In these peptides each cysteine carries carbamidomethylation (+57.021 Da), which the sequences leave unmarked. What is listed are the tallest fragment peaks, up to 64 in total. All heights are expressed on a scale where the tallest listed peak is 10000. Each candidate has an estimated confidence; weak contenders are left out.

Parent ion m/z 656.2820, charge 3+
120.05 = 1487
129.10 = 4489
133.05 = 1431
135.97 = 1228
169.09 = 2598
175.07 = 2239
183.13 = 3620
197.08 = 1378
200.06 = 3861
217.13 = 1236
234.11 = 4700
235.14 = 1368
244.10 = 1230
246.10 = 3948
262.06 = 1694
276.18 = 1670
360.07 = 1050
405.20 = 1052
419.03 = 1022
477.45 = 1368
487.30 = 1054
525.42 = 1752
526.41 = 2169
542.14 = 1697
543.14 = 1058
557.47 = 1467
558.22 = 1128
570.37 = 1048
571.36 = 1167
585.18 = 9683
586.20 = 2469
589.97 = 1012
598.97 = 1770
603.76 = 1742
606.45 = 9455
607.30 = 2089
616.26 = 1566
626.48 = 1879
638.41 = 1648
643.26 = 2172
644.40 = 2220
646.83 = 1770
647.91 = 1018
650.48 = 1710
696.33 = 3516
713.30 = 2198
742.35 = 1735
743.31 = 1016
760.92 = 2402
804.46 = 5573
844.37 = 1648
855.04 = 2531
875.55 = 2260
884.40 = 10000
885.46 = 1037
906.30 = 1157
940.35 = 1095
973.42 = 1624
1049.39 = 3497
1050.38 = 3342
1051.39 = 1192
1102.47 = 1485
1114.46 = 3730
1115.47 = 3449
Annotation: y1 +R = 175.07; y2 +A = 246.10; y5 +PIE = 585.18; y6 +K = 713.30; y7 +M = 844.37; y8 +E = 973.42; y8++ = 487.30; y9 +E = 1102.47; y10++ +E = 616.26; y11++ +C = 696.33; y12++ +E = 760.92; y13++ +S = 804.46; y14++ +C = 884.40; b2 +AQ = 200.06; b3 +C = 360.07; precursor-H2O+++ = 650.48; y5 isotope = 586.20
Ranking:
* AQCSECEEEMKPIEAR (99%)
Modified residues: only the fixed ones; Chemical formula: C77H127N23O31S3; Calculated monoisotopic mass: 1965.8230 Da; Explained intensity: 37%; Backbone bonds with an ion: 12 of 15; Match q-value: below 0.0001; Neutral mass: 1965.824 Da; Residues whose order the peaks leave open: A1-Q2, P12-E14

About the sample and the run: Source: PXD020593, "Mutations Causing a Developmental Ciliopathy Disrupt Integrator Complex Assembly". Organisms in this study: Drosophila melanogaster and Homo sapiens. Experimental condition: strain: S2. Peptides were generated by digestion with trypsin. Run on Orbitrap Fusion. Expect fragment mass errors of up to 0.5 m/z.